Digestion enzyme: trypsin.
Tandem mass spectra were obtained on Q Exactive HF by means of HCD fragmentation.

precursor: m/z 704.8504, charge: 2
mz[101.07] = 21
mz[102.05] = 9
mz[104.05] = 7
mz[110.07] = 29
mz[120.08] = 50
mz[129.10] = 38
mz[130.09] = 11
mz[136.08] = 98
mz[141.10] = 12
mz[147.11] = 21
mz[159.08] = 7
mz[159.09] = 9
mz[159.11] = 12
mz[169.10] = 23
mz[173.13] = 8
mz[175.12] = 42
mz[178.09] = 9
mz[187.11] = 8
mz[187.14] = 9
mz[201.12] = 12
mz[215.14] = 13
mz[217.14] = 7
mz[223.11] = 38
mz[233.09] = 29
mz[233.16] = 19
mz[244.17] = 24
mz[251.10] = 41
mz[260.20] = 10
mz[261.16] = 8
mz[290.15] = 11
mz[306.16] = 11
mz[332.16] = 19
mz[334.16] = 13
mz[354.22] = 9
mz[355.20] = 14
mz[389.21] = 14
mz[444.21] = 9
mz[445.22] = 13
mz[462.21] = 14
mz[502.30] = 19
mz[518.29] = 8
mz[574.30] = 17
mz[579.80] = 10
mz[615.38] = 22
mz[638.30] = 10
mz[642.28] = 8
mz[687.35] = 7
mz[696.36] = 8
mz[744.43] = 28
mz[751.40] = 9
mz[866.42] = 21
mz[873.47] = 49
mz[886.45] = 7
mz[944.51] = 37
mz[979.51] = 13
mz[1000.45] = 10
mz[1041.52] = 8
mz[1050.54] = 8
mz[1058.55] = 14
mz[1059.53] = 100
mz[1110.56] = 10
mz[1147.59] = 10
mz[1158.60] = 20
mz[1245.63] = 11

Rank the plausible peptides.
* YSVN(deam)AEELLVDR - 99%

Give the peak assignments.
102.05 imm. E
136.08 imm. Y
159.11 internal SV-CO
169.10 internal SV-H2O
175.12 y1
187.11 internal SV
223.11 a2
233.09 b2-H2O
251.10 b2
290.15 y2
332.16 b3-H2O
389.21 y3
502.30 y4
579.80 y10^2
615.38 y5
744.43 y6
873.47 y7
944.51 y8
1041.52 y9-H2O
1059.53 y9
1158.60 y10
1245.63 y11

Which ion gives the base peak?
mz=1059.53; ion=y9; description=the last 9 residues (NAEELLVDR), charge 1+

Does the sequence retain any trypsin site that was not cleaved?
No.

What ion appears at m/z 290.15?
The ion at m/z 290.15 is y2, corresponding to the last 2 residues (DR), charge 1+.